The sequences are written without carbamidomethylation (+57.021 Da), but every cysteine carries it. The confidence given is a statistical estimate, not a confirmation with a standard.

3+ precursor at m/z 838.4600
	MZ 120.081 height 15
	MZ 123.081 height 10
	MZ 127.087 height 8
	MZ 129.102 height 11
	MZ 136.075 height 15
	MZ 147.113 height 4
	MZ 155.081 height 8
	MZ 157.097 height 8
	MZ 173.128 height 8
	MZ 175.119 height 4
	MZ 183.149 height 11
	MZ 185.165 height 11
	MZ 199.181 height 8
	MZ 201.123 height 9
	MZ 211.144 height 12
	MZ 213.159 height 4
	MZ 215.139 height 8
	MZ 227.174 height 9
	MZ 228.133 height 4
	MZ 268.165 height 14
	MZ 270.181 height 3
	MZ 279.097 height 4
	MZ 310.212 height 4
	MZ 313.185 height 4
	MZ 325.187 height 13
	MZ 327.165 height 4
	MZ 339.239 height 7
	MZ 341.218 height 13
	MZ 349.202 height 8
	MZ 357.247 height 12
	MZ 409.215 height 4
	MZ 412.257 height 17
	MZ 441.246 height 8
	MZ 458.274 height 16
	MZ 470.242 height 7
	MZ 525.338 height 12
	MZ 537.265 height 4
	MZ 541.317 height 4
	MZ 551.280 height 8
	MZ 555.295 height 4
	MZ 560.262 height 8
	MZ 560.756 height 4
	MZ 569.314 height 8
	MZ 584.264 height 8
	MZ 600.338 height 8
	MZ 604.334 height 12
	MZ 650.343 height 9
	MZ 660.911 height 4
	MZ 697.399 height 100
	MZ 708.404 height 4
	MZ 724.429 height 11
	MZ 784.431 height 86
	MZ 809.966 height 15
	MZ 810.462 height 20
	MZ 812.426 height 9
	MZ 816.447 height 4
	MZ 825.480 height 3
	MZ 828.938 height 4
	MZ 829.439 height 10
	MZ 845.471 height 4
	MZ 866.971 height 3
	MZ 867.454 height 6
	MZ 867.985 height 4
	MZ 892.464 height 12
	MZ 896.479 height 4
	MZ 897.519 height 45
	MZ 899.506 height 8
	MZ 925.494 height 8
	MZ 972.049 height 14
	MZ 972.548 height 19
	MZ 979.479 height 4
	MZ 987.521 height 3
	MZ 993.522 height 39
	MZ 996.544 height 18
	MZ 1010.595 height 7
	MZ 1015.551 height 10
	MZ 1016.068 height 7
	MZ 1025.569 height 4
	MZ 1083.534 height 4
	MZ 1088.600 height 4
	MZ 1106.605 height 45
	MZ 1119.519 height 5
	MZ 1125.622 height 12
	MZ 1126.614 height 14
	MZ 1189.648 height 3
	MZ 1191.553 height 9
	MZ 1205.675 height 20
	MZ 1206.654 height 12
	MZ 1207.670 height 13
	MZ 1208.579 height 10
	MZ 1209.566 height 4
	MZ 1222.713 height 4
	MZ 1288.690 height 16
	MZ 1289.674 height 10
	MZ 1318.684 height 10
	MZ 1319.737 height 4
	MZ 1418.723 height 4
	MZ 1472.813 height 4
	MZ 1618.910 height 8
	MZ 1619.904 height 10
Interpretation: LVQAIQATAETVYDILSPAAPVSR
ID confidence: very strong
Alternative assignments: none
Modifications: none | Chemical formula: C112H185N29O36 | Intensity explained: 41% | Cleavages seen: 17 of 23 | Protein match: Autophagy-related protein 2 homolog A (ATG2A, Q2TAZ0) | Location: 1804-1827 | Measured neutral mass: 2512.358 Da
Marked peaks: 175.12: y_1 | 458.27: y_4 | 600.34: y_6 | 697.40: y_7 | 349.20: y_7++ | 784.43: y_8 | 897.52: y_9 | 1010.60: y_10 | 1125.62: y_11 | 1288.69: y_12 | 213.16: b_2 | 341.22: b_3 | 412.26: b_4 | 525.34: b_5 | 724.43: b_7 | 825.48: b_8 | 1025.57: b_10 | 1126.61: b_11 | 441.25: y_4-NH3 | 1207.67: b_12-H2O | 185.17: a_2 | 268.17: int. APV | 313.19: int. QAI | 327.17: int. SPAA | 136.08: Y immonium

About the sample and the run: Sample from Homo sapiens. Recorded for this sample: run type: fraction series; strain: HEK293; material: cells; fraction: 06. The digesting enzyme was trypsin. Which fragmentation method? HCD.